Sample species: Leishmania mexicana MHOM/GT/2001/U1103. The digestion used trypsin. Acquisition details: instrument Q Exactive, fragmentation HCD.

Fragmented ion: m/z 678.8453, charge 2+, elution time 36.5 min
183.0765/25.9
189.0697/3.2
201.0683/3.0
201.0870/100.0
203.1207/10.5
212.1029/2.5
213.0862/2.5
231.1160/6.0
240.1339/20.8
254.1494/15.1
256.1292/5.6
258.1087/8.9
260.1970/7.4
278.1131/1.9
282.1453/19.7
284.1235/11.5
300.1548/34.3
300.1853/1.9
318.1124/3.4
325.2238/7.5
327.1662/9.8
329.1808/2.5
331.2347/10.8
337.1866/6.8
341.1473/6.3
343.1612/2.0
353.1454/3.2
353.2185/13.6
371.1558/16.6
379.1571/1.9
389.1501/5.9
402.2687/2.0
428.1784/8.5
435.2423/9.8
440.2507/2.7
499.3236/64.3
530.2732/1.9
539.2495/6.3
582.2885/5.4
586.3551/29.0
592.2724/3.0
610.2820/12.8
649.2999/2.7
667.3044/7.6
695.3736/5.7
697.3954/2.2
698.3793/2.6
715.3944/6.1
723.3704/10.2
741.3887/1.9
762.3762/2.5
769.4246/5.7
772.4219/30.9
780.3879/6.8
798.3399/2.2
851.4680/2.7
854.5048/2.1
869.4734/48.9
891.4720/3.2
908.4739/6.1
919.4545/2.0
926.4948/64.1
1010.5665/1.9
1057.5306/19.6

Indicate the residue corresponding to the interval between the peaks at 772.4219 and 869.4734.
Delta = 97.0515; match: proline (P) (residue mass 97.0528).

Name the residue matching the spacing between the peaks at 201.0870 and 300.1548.
That is a gap of 99.0678, so it matches valine (V) (residue mass 99.0684).

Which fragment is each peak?
ion	m/z
y(2) +LK	260.1970
y(3) +A	331.2347
y(4) +A	402.2687
y(5) +P	499.3236
y(6) +S	586.3551
y(7) +E	715.3944
y(8) +G	772.4219
y(9) +P	869.4734
y(9)++	435.2423
y(10) +G	926.4948
y(11) +M	1057.5306
b(2) +EA	201.0870
b(3) +V	300.1548
y(7)-H2O	697.3954
y(7)-NH3	698.3793
y(9)-H2O	851.4680
y(10)-H2O	908.4739
b(2)-H2O	183.0765
b(3)-H2O	282.1453
internal MG	189.0697
internal VM-CO	203.1207
internal GPG	212.1029
internal VM	231.1160
internal PAA	240.1339
internal SPA	256.1292
internal PGE	284.1235
internal SPAA	327.1662
internal GPGE	341.1473
internal PAAL	353.2185
internal PGES	371.1558
internal PGESPA	539.2495

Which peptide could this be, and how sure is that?
EAVMGPGESPAALK (very strong, 99%)

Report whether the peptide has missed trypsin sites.
None.

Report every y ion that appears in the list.
y2, y3, y4, y5, y6, y7, y8, y9, y10 and y11.